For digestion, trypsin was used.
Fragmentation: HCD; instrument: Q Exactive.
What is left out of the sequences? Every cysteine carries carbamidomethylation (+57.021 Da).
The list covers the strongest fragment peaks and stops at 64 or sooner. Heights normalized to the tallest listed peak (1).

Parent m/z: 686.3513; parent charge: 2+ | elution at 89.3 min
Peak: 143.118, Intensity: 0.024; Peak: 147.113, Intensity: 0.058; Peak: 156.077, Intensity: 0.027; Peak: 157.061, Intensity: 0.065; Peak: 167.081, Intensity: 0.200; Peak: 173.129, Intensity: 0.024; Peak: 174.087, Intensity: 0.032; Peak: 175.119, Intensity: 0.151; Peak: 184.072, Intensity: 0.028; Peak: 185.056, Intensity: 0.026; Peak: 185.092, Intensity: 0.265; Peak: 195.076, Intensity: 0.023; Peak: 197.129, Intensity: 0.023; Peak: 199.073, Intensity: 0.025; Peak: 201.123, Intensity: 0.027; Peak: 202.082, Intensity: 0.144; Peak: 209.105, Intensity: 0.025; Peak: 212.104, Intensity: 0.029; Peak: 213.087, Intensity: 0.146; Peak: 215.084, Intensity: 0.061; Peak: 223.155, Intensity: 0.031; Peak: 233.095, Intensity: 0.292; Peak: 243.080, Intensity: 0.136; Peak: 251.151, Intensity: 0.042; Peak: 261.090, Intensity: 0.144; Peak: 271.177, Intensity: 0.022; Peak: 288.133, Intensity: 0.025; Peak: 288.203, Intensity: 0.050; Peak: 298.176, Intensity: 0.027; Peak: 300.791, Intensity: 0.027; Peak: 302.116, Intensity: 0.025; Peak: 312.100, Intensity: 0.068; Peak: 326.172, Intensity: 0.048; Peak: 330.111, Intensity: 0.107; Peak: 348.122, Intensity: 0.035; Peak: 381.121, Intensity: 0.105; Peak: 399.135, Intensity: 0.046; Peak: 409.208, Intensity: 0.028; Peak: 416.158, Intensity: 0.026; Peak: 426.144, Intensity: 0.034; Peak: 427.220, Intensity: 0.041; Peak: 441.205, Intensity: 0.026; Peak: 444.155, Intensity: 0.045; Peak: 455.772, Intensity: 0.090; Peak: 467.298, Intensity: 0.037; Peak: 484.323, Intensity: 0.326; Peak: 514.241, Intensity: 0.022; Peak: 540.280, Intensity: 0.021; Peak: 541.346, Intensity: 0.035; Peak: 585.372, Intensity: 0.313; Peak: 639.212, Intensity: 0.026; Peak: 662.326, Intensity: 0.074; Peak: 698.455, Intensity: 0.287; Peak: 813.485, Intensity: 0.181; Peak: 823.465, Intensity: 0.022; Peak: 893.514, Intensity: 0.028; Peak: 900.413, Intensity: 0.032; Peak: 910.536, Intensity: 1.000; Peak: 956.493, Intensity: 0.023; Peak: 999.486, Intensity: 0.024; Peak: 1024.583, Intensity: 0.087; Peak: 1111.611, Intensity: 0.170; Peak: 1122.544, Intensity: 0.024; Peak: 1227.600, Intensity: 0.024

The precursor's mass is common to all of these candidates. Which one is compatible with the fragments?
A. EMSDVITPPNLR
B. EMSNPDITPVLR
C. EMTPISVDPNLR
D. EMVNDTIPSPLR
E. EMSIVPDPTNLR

B

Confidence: 99%
Explained peaks:
* 175.119 = y1 +R
* 288.203 = y2 +L
* 484.323 = y4 +PV
* 585.372 = y5 +T
* 698.455 = y6 +I
* 813.485 = y7 +D
* 910.536 = y8 +P
* 455.772 = y8^2
* 1024.583 = y9 +N
* 1111.611 = y10 +S
* 261.090 = b2 +EM
* 348.122 = b3 +S
* 271.177 = y2-NH3
* 467.298 = y4-NH3
* 893.514 = y8-NH3
* 243.080 = b2-H2O
* 330.111 = b3-H2O
* 444.155 = b4-H2O
* 233.095 = a2
* 174.087 = int. SN-CO
* 184.072 = int. SN-H2O
* 185.092 = int. PD-CO
* 197.129 = int. PV
* 202.082 = int. SN
* 212.104 = int. NP
* 213.087 = int. PD
* 298.176 = int. TPV
* 326.172 = int. PDI
* 427.220 = int. PDIT